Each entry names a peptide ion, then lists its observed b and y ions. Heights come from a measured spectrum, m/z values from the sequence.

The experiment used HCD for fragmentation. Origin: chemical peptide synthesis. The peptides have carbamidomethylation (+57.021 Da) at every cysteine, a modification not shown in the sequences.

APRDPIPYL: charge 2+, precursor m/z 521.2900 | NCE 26
(132.1019; 4) <y1>
(295.1652; 7) <y2>
(325.6847; 2) <b6²⁺>
(374.2110; 26) <b7²⁺>
(392.2180; 54) <y3>
(440.2252; 2) <b4>
(455.7427; 7) <b8²⁺>
(537.2780; 2) <b5>
(650.3621; 100) <b6>
(910.4781; 7) <b8>

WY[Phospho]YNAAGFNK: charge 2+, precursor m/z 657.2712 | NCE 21
(147.1128; 31) <y1>
(261.1557; 24) <y2>
(408.2242; 4) <y3>
(430.1162; 87) <b2>
(465.2456; 36) <y4>
(536.2827; 37) <y5>
(593.1796; 23) <b3>
(607.3198; 20) <y6>
(707.2225; 15) <b4>
(721.3628; 29) <y7>
(778.2596; 18) <b5>
(849.2968; 18) <b6>
(884.4261; 100) <y8>
(1053.3866; 13) <b8>
(1127.4558; 28) <y9>
(1167.4296; 9) <b9>

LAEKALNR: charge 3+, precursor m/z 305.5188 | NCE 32
(175.1190; 22) <y1>
(185.1284; 5) <b2>
(289.1619; 14) <y2>
(301.1927; 7) <y5²⁺>
(401.2325; 2) <y7²⁺>
(402.2459; 31) <y3>
(473.2831; 100) <y4>
(601.3780; 36) <y5>
(730.4206; 4) <y6>

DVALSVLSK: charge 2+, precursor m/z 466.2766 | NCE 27
(147.1128; 2) <y1>
(215.1026; 45) <b2>
(234.1448; 9) <y2>
(286.1397; 24) <b3>
(347.2289; 12) <y3>
(399.2238; 2) <b4>
(446.2973; 6) <y4>
(486.2558; 1) <b5>
(533.3293; 32) <y5>
(646.4134; 24) <y6>
(717.4505; 100) <y7>

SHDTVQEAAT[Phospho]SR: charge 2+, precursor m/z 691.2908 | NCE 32
(175.1190; 7) <y1>
(225.0982; 100) <b2>
(262.1510; 27) <y2>
(340.1252; 37) <b3>
(441.1729; 25) <b4>
(443.1650; 1) <y3>
(514.2021; 2) <y4>
(540.2413; 20) <b5>
(585.2392; 7) <y5>
(647.7748; 4) <y11²⁺>
(668.2998; 12) <b6>
(714.2818; 2) <y6>
(797.3424; 11) <b7>
(842.3404; 3) <y7>
(868.3795; 8) <b8>
(939.4166; 6) <b9>
(941.4088; 6) <y8>
(1042.4564; 16) <y9>
(1157.4834; 19) <y10>